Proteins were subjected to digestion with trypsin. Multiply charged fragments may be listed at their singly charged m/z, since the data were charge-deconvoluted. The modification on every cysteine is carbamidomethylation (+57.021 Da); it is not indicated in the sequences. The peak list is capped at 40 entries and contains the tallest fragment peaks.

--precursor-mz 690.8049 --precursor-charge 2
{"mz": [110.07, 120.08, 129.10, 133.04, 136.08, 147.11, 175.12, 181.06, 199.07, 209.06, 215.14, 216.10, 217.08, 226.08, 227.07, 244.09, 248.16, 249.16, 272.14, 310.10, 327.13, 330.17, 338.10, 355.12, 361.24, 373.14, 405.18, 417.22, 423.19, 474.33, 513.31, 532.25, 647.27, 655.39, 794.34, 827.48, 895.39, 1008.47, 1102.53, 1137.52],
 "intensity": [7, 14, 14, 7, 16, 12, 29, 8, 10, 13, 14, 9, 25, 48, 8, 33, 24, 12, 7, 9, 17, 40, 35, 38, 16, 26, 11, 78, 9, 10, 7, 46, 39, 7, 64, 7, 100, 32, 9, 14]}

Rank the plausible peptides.
ENELTFDDGANR [almost certain, 99%]

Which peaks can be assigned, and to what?
ion	m/z
y1	175.12
y4	417.22
y5	532.25
y6	647.27
y7	794.34
y8	895.39
y9	1008.47
y10	1137.52
b2	244.09
b3	373.14
y2-NH3	272.14
b2-H2O	226.08
b2-NH3	227.07
b3-H2O	355.12
a2	216.10
internal LT	215.14
immonium F	120.08

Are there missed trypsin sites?
It has none.